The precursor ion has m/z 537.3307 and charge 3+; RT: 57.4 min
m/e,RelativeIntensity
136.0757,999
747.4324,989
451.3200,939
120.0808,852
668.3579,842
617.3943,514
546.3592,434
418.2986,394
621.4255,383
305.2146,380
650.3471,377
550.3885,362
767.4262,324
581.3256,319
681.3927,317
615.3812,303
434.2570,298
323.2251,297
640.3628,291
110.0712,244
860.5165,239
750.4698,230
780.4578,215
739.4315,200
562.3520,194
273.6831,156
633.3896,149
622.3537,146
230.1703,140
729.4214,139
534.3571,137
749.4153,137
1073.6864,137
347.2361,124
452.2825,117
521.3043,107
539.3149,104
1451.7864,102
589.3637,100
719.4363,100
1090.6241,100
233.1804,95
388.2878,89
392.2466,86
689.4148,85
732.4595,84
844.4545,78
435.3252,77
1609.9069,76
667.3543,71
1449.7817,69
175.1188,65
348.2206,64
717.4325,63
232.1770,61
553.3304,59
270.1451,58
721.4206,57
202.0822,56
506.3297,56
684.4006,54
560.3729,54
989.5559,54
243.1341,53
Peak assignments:
ion	m/z
whole tag	305.2146
b1	418.2986
y1	451.3200
b2	546.3592
y2	550.3885
b3-H2O	615.3812
y3	621.4255
b3	633.3896
a4	719.4363
b4-H2O	729.4214
y4-H2O	732.4595
b4	747.4324
y4	750.4698
b5	860.5165
b6	989.5559
First choice: (+304.21)-LQSNIEAVK(+304.21) 0.99
Monoisotopic mass: 1608.9696 Da
Matched intensity: 36%
Observed mass: 1608.970 Da
Residues whose order the peaks leave open: none

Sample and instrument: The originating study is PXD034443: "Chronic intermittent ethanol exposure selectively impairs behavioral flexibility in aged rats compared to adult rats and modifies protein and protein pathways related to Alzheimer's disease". Species of origin: Rattus norvegicus. The proteins were cleaved with trypsin. Tandem mass spectra were obtained on Q Exactive HF.